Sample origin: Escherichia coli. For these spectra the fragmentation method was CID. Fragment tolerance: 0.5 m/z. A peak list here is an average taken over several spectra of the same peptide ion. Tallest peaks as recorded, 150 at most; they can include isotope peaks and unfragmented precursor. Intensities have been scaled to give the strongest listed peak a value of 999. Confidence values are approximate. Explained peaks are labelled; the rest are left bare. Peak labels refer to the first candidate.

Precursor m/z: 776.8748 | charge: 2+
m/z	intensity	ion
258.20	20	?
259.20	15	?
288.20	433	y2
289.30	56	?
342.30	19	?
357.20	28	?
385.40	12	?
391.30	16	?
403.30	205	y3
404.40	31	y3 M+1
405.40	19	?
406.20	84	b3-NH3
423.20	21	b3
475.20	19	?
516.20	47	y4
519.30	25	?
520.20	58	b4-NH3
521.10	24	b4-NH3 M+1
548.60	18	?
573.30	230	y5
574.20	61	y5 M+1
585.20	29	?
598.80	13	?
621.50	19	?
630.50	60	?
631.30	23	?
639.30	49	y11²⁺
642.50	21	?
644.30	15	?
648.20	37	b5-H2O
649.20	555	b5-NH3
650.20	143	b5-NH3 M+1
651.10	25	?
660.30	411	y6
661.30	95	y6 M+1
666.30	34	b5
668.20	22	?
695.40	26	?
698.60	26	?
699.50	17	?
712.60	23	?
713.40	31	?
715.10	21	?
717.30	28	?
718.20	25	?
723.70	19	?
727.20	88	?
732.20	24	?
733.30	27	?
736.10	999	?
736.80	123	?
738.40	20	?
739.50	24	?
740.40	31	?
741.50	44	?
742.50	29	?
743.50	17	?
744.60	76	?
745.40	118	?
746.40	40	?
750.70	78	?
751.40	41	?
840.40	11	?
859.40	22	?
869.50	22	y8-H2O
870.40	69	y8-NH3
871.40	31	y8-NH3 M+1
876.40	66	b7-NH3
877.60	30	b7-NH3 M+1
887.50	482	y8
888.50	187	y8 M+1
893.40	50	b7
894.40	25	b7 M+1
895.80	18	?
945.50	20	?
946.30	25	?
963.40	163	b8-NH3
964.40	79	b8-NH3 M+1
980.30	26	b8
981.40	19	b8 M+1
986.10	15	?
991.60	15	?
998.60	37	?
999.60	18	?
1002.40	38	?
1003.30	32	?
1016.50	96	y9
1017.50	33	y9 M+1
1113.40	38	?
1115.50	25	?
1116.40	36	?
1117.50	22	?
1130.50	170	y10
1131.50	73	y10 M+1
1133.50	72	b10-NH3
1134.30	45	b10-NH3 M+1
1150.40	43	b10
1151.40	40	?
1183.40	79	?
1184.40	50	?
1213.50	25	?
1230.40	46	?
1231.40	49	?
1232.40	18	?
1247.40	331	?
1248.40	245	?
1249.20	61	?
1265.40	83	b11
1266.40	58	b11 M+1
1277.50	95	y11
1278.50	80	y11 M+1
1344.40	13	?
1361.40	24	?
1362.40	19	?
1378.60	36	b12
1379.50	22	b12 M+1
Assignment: QFM(+15.99)NELNSGLDLR, probability 99%
PTMs: oxidation on M3
Chemical formula: C65H105N19O23S
Protein match: Cytidine deaminase (cdd, P0ABF6)
Position in protein: 134-146